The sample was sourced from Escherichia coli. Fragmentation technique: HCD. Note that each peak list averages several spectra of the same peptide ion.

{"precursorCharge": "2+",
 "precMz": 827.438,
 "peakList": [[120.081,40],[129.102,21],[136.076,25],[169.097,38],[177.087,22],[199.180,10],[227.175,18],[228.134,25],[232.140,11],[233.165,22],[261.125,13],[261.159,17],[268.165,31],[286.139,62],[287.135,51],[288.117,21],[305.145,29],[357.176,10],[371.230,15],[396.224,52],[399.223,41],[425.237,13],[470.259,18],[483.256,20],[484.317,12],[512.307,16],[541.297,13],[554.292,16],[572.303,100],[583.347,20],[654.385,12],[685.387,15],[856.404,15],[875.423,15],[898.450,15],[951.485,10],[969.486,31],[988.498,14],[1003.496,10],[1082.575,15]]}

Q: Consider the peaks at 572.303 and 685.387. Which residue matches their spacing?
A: The difference is 113.084, which corresponds to leucine or isoleucine (L/I), residue mass 113.084.

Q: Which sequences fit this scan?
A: {"GDLLLAADEALPAVQSA": "high, 99%"}

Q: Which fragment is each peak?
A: y2 +SA (177.087); y3 +Q (305.145); y6 +PAV (572.303); y7 +L (685.387); b3 +GDL (286.139); b4 +L (399.223); b5 +L (512.307); b6 +A (583.347); b7 +A (654.385); b9 +DE (898.450); b10 +A (969.486); b11 +L (1082.575); y3-18 (287.135); y3-17 (288.117); y6-18 (554.292); b10-18 (951.485); a4 (371.230); a5 (484.317); PA internal (169.097); LL-28 internal (199.180); LL internal (227.175); VQ internal (228.134); PAV internal (268.165); PAVQ internal (396.224); PAVQS internal (483.256)

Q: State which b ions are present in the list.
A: b3, b4, b5, b6, b7, b9, b10 and b11.